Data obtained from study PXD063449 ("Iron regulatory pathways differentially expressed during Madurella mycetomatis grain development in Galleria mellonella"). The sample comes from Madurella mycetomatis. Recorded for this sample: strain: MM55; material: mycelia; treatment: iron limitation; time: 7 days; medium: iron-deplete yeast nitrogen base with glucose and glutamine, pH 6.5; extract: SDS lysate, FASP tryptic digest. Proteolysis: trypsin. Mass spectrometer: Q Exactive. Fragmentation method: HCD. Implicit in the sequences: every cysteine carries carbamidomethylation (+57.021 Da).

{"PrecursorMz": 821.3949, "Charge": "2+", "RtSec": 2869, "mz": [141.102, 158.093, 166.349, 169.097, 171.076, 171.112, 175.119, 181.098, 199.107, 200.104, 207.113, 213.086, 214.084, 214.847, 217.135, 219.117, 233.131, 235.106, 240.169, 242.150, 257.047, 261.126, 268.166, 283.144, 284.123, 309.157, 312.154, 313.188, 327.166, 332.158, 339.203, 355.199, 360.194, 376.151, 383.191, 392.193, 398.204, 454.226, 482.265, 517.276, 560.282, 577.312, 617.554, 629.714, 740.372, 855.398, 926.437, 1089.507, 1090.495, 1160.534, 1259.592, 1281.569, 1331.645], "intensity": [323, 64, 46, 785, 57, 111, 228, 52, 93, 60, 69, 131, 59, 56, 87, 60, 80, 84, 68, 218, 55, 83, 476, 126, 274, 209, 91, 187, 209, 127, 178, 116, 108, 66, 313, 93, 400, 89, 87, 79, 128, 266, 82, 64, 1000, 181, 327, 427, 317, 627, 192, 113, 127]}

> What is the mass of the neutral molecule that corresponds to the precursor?
Take the m/z, subtract 1.00728, multiply what remains by 2, and you get 1640.775 Da.

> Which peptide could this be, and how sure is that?
  VDPAVAYADYPAYAR [high]

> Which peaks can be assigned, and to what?
| m/z | ion |
|---|---|
| 141.102 | int PA-CO |
| 158.093 | y1-NH3 |
| 169.097 | int PA |
| 171.112 | int AV |
| 175.119 | y1 |
| 207.113 | int AY-CO |
| 213.086 | int DP |
| 235.106 | int AY |
| 242.150 | int AVA |
| 268.166 | int PAV |
| 284.123 | int DPA |
| 312.154 | b3 |
| 332.158 | int YPA |
| 339.203 | int PAVA |
| 355.199 | a4 |
| 376.151 | int DYP |
| 383.191 | b4 |
| 392.193 | y3-NH3 |
| 482.265 | b5 |
| 560.282 | y5-NH3 |
| 577.312 | y5 |
| 740.372 | y6 |
| 855.398 | y7 |
| 926.437 | y8 |
| 1089.507 | y9 |
| 1160.534 | y10 |
| 1259.592 | y11 |